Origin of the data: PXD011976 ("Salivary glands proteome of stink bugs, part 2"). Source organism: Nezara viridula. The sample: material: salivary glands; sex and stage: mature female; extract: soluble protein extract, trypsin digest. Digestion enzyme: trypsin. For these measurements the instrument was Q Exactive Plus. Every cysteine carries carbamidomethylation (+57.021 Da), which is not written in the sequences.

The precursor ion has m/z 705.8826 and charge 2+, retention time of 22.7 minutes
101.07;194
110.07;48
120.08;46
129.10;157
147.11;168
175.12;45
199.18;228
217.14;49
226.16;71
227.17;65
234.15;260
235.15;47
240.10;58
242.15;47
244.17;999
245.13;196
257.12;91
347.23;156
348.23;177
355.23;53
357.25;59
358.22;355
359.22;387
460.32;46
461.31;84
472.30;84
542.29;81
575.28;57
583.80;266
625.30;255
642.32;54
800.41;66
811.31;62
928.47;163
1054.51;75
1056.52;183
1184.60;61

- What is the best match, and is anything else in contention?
  LLQQQEENAIPK, 99%

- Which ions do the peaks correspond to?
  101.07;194 imm(Q)
110.07;48 ?
120.08;46 ?
129.10;157 y1-H2O
147.11;168 y1
175.12;45 ?
199.18;228 a2
217.14;49 ?
226.16;71 y2-H2O
227.17;65 b2
234.15;260 ?
235.15;47 ?
240.10;58 ?
242.15;47 LQ internal
244.17;999 y2
245.13;196 ?
257.12;91 QQ internal
347.23;156 ?
348.23;177 ?
355.23;53 b3
357.25;59 y3
358.22;355 ?
359.22;387 ?
460.32;46 ?
461.31;84 ?
472.30;84 ?
542.29;81 ?
575.28;57 ?
583.80;266 y10-H2O^2+
625.30;255 ?
642.32;54 ?
800.41;66 y7
811.31;62 ?
928.47;163 y8
1054.51;75 b9
1056.52;183 y9
1184.60;61 y10

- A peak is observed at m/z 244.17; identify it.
  Ion y2 is the peak at m/z 244.17: the last 2 residues (PK), charge 1+.

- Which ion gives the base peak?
  The ion observed at m/z 244.17 is y2. It represents the last 2 residues (PK), charge 1+.

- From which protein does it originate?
  Uncharacterized protein (NEZAVI_LOCUS15167, A0A9P0MUB4), residues 735 to 746.